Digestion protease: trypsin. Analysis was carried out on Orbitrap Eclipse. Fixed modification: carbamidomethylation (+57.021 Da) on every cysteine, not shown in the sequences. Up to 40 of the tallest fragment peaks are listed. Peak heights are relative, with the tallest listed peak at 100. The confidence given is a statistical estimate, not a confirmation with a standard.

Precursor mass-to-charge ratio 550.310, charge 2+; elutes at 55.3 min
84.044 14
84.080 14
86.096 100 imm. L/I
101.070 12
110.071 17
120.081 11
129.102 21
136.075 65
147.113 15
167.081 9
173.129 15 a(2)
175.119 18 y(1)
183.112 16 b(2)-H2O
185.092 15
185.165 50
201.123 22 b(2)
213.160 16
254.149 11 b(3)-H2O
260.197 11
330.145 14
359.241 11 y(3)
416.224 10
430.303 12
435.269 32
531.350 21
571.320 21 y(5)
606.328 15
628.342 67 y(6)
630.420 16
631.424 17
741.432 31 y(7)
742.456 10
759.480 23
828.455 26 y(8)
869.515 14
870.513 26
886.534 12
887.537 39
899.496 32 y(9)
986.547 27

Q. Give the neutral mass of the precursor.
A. Using (m/z − 1.00728) × 2, the mass is 1098.605 Da.

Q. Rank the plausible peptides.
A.
1. LSASLGPDALR [0.99]

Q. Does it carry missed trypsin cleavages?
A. No missed sites.

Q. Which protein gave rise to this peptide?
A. HECT-domain (Ubiquitin-transferase) domain-containing protein (TGME49_291980, S8F0G4), residues 2075 to 2085.

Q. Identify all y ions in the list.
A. y1, y3, y5, y6, y7, y8 and y9.